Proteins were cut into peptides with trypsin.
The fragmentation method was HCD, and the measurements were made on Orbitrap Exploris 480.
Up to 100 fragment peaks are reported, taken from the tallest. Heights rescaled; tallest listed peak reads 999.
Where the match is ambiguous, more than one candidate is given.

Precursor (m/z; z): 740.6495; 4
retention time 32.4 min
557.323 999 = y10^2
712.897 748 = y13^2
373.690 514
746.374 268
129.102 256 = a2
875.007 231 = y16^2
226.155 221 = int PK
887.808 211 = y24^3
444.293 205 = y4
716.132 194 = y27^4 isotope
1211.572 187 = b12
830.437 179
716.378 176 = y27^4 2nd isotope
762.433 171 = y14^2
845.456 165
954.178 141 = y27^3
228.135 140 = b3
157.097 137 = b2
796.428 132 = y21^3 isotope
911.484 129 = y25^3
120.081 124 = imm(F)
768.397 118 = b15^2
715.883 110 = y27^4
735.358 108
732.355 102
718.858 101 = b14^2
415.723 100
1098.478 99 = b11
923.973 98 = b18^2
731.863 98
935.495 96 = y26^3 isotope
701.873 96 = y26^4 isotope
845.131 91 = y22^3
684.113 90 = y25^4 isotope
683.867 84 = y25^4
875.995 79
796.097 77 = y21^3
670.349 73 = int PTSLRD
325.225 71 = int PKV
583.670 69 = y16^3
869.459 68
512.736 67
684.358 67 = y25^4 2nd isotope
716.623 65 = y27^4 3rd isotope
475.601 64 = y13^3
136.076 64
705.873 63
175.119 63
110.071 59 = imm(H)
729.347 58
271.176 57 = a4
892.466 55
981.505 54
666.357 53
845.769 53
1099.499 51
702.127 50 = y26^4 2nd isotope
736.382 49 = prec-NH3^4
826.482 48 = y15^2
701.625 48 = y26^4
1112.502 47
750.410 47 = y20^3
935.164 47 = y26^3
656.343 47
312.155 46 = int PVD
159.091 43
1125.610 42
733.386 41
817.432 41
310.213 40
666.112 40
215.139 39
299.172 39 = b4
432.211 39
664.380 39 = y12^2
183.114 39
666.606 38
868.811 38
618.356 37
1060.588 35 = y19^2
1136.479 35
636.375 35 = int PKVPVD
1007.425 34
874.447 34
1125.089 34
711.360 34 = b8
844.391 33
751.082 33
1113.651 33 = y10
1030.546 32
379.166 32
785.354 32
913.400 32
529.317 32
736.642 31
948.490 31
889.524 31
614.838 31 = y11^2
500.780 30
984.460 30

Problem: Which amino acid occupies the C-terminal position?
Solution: Leucine or isoleucine, symbol L/I.

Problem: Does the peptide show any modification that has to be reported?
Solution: Nope.

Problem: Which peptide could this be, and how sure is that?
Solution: VGAAGAFHEEELPKVPVDPTSLRDVRGL
Confidence: firm